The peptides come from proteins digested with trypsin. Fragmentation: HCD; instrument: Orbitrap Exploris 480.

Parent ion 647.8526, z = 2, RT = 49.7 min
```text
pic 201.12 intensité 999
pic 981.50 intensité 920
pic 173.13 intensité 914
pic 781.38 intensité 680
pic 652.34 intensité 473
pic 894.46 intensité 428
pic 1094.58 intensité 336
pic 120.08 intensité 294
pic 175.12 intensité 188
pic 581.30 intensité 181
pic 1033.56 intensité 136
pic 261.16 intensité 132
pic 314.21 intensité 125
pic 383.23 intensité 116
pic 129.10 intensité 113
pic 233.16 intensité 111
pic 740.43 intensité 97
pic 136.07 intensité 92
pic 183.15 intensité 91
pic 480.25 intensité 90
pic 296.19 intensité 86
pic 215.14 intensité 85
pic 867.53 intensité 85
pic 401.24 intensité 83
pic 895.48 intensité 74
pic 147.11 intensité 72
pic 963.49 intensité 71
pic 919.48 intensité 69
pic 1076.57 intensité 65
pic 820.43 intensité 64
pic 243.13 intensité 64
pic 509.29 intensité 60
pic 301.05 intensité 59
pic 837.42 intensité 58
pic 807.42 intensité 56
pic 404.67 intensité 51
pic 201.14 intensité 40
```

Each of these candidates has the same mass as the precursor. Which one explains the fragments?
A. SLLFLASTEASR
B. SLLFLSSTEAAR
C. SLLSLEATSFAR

Option C: SLLSLEATSFAR. For the b and y ions, the match counts are 6 for A, 5 for B and 11 for C.

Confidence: high, 99%
Peak annotations: y1 +R = 175.12, y4 +SFA = 480.25, y5 +T = 581.30, y6 +A = 652.34, y7 +E = 781.38, y8 +L = 894.46, y9 +S = 981.50, y10 +L = 1094.58, b2 +SL = 201.12, b3 +L = 314.21, b4 +S = 401.24, y9-H2O = 963.49, y10-H2O = 1076.57, b3-H2O = 296.19, b4-H2O = 383.23, a2 = 173.13, internal LE-CO = 215.14, internal LE = 243.13, Imm-F = 120.08